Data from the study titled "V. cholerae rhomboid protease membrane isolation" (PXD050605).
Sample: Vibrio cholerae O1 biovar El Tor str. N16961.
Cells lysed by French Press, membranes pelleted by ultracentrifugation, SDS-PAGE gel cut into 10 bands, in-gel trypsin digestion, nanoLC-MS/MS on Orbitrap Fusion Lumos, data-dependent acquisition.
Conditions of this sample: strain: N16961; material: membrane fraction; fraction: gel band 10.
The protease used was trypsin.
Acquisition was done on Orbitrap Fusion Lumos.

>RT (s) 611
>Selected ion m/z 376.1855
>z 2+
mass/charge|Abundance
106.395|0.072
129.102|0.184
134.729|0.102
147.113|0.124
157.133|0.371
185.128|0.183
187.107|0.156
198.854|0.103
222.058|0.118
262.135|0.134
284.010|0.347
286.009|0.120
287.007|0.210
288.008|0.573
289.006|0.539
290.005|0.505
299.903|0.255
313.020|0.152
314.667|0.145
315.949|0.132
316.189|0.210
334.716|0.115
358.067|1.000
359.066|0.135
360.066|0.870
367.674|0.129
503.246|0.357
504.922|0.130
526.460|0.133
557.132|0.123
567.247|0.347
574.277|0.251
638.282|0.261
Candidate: LASAM(+15.99)DK (98%)
Modifications: oxidation on M5 | Elemental formula: C30H54N8O12S | Mass error: -2.3 ppm | Share of listed intensity explained: 24% | Backbone bonds with an ion: 4 of 6 | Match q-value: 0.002 | From protein: Acyl protein synthase/acyl-CoA reductase RfbN (VC_0251, Q9KV99) | Precursor neutral mass: 750.356 Da | Order taken from the database: S3-M5
Ion assignments: {"y1 +K": 147.113, "y2 +D": 262.135, "y5 +SAM(+15.99)": 567.247, "y6 +A": 638.282, "b2 +LA": 185.128, "y1-18": 129.102, "y5-64": 503.246, "a2": 157.133, "precursor-17(2+)": 367.674}